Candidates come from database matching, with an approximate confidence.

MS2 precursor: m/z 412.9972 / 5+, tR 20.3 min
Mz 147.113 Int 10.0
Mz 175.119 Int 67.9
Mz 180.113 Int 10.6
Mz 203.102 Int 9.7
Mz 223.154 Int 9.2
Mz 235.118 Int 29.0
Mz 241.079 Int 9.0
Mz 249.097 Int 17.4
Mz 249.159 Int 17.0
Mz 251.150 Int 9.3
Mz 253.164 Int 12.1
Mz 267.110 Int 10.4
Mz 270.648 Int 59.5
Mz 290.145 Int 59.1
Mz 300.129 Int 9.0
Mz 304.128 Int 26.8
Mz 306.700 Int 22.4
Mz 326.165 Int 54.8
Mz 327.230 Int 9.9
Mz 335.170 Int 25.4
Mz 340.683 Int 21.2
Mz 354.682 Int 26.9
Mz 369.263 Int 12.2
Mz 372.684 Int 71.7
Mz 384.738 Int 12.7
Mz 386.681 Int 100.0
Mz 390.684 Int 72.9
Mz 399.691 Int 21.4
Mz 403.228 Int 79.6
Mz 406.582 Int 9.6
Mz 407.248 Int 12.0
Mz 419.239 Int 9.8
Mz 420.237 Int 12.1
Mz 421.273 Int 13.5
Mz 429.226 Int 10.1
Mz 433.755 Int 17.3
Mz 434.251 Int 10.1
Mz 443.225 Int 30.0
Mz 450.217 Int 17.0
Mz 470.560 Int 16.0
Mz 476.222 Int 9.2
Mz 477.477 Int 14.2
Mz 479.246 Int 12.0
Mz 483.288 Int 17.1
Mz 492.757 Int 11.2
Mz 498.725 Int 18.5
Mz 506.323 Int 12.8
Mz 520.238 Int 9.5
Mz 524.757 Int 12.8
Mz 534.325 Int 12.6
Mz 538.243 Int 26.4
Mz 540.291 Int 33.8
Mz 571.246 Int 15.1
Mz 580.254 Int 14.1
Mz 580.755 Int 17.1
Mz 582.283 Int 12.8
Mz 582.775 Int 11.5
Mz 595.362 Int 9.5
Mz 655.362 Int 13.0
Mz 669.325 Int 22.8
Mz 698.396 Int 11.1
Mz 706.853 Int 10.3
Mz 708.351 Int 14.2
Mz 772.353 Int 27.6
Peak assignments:
ion	m/z
y1	175.119
y2	290.145
y3	403.228
y4	540.291
y4++	270.648
y5	669.325
y5++	335.170
y6++	399.691
y7++	450.217
y11+++	476.222
b4	538.243
b6	772.353
b6++	386.681
b7++	443.225
b8++	524.757
y5-H2O++	326.165
y6-H2O++	390.684
y8-NH3++	498.725
y9-NH3++	580.254
b4-H2O	520.238
internal-HI-CO	223.154
internal-PH	235.118
internal-EH-H2O	249.097
internal-HI	251.150
internal-EH	267.110
y9-NH3++ 13C	580.755
Best hit: M[Oxidation]RFSPHIYNTEEHIDR [secure, 99%]
Elemental formula: C89H133N27O28S; Precursor mass error: -1.8 ppm; Matched intensity: 60%; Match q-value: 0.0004; Measured neutral mass: 2059.950 Da

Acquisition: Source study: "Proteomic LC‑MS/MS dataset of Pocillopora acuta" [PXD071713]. The sample comes from Pocillopora acuta. The sample: material: whole larvae (pool of 10); time: planula larva. Enzymatic digestion was performed using trypsin. Instrument = Q Exactive HF; fragmentation = HCD.